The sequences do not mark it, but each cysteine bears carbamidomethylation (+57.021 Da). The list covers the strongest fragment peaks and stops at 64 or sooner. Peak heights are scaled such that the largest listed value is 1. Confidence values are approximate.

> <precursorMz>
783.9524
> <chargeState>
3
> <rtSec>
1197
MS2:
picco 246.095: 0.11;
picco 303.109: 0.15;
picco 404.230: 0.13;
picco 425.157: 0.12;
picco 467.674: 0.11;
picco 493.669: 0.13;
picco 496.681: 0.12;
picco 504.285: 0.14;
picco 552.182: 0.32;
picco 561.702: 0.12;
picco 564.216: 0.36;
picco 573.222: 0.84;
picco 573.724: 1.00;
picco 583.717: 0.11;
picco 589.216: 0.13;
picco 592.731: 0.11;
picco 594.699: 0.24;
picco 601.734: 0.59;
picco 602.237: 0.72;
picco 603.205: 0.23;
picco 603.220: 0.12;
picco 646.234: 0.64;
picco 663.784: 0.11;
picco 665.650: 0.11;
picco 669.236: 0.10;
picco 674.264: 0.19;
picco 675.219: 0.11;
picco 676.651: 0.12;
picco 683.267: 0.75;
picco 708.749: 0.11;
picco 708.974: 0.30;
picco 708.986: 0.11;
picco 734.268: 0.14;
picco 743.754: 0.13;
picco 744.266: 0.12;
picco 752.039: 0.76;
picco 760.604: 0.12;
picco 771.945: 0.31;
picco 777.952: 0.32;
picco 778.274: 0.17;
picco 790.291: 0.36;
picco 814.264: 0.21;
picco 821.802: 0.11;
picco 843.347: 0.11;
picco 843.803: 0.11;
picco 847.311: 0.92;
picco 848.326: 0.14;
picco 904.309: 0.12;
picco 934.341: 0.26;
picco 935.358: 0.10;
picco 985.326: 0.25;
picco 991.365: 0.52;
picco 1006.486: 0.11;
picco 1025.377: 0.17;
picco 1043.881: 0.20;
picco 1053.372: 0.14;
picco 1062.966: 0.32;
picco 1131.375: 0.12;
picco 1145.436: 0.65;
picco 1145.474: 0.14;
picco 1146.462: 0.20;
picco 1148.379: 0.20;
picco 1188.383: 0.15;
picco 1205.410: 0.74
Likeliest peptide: NMGGPY[+79.9663]GGGNYGPGGSGGSGGY[+79.9663]GGR
Confidence: 98%
Calculated monoisotopic mass: 2348.8307 Da
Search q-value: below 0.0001
Protein: Heterogeneous nuclear ribonucleoproteins A2/B1 (HNRNPA2B1, P22626)
Location: 326-350
Protein's organism: Homo sapiens
Observed mass: 2348.835 Da
Residues the ladder does not order: N1-M2, G4-G8, G9-N10, P13-G14, G18-S19, G21-R25
Fragment annotation:
mz,ion
589.216,y5
646.234,y6
790.291,y8
847.311,y9
934.341,y10
467.674,y10^2+
991.365,y11
1145.436,y13
573.222,y13^2+
601.734,y14^2+
683.267,y15^2+
246.095,b2
303.109,b3
814.264,b8
985.326,b10
1148.379,b11
1205.410,b12
564.216,y13-H2O^2+
592.731,y14-H2O^2+
674.264,y15-H2O^2+
1043.881,y23-H2O^2+
1131.375,b11-NH3
1188.383,b12-NH3
777.952,prec-H2O^3+
778.274,prec-NH3^3+
573.724,y13^2+ isotope
602.237,y14^2+ isotope

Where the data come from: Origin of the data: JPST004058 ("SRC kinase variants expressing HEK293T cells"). Sample species: Homo sapiens. Sample conditions: strain: HEK293T; material: cell lysate; extract: TiO2 phosphopeptide enrichment. The digest was prepared with trypsin.